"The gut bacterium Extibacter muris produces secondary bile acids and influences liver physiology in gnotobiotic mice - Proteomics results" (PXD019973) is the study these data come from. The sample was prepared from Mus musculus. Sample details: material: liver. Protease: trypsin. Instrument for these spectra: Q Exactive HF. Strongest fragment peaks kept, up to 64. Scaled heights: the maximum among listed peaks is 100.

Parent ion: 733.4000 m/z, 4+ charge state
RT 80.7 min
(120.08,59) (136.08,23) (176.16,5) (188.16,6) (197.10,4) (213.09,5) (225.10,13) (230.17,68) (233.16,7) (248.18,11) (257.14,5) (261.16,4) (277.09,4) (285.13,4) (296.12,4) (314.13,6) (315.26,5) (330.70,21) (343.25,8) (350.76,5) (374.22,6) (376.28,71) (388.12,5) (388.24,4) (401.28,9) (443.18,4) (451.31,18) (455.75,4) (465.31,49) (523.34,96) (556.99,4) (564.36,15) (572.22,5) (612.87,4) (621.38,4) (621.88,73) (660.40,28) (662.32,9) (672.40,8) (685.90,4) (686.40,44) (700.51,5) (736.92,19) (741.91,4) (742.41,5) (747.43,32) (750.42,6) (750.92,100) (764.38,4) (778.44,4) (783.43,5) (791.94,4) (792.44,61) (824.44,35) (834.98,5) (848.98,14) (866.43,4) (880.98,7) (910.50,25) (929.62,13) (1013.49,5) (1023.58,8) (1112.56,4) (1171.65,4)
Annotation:
750.92: b9++
523.34: y2
621.88: b7++
376.28: y1
230.17: tag ion
120.08: F immonium
465.31: b4++
686.40: b8++
824.44: b10++
747.43: y4
660.40: y3
910.50: y5
136.08: Y immonium
330.70: y3++
564.36: b6++
225.10: internal SH
929.62: b4
401.28: b3++
1023.58: y6
343.25: b1
233.16: internal LF-CO
880.98: b11++
374.22: y4++
314.13: internal PTD
742.41: b9-H2O++ 13C
315.26: a1
572.22: internal PTDEE
257.14: internal HF-CO
700.51: b2
350.76: b2++
741.91: b9-H2O++
443.18: internal PTDE
277.09: internal EM(+15.99)
285.13: internal HF
455.75: y5++
261.16: internal LF
612.87: b7-H2O++
197.10: internal SH-CO
296.12: internal PTD-H2O
ID: (+229.16)-LK(+229.16)TQPTDEEM(+15.99)LFIYSHFK(+229.16), 90%
Modified residues: a TMT 6/10/11-plex tag on the N-terminus, a TMT 6/10/11-plex tag on K2, oxidation on M10 and a TMT 6/10/11-plex tag on K18
Precursor mass error: -5.4 ppm
Matched intensity: 80%
Bonds covered: 16 of 17
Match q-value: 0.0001
Precursor neutral mass: 2929.571 Da
Order not fixed by the main ion series: P5-T6